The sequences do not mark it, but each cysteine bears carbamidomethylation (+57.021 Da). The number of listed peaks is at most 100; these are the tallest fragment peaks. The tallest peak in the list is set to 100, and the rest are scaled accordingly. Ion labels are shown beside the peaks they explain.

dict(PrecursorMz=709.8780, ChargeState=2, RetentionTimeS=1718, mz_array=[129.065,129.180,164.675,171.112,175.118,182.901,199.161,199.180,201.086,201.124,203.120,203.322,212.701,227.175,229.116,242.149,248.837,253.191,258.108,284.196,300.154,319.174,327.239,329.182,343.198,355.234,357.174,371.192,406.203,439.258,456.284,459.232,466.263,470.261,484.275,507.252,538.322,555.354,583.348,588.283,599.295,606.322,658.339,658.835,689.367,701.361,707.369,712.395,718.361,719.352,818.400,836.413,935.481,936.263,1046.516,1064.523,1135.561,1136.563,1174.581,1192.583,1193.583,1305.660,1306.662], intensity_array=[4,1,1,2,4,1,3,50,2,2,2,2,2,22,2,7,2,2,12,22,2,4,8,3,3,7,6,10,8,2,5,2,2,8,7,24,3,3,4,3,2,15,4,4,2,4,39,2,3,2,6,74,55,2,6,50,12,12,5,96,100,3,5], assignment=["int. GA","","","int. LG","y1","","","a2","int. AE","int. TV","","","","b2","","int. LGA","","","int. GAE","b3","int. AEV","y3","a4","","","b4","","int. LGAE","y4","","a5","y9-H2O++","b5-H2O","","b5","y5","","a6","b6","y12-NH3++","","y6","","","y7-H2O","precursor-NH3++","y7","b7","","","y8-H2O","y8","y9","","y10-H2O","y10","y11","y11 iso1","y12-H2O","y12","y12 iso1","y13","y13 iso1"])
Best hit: LLGAEVETVTSGSR
Posterior probability: 99%
Modified residues: none | Elemental formula: C59H103N17O23 | Monoisotopic mass: 1417.7413 Da | Precursor mass error: +0.1 ppm | Intensity explained: 92% | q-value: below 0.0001 | Source protein: Tryptophan synthase beta chain (trpB, A0A0D8FSK7) | Protein positions: 156-169 | Organism: Ferrimicrobium acidiphilum

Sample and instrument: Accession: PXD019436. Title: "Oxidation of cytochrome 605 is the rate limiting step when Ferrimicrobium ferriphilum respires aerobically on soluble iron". Taxon: Ferrimicrobium acidiphilum DSM 19497. Sample conditions: strain: DSM 19497; material: cells. The proteins underwent trypsin digestion. These are HCD spectra acquired on Orbitrap Fusion.